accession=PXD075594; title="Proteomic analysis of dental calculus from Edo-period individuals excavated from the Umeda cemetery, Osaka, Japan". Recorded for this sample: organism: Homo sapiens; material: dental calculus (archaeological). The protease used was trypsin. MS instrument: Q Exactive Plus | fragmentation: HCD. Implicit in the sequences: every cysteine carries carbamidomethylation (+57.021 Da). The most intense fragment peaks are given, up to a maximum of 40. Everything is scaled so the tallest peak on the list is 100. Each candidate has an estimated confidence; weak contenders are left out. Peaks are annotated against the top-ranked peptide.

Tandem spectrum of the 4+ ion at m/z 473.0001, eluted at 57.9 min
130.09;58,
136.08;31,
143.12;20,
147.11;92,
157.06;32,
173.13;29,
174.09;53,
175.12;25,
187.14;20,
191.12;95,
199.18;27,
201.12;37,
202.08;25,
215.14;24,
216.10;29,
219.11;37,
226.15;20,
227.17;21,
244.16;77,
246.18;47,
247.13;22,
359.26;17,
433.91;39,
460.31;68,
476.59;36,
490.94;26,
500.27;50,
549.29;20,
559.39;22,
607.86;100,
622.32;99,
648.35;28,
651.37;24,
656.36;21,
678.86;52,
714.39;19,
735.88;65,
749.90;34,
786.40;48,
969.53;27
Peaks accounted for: 175.12 [y1]; 191.12 [a2]; 219.11 [b2]; 500.27 [b10-H2O^2]; 622.32 [y12^2]; 648.35 [y6]; 678.86 [y13^2]; 735.88 [y14^2]; 786.40 [y15^2]
Best candidate: AFVTNIGGRTSHSAIMAR
Certainty: fairly high
Alternative assignments: none in contention
PTMs: none; Elemental formula: C80H133N27O24S; Error: -1.3 ppm; Stretches of unproven order: A1-F2, G7-H12, S13-A17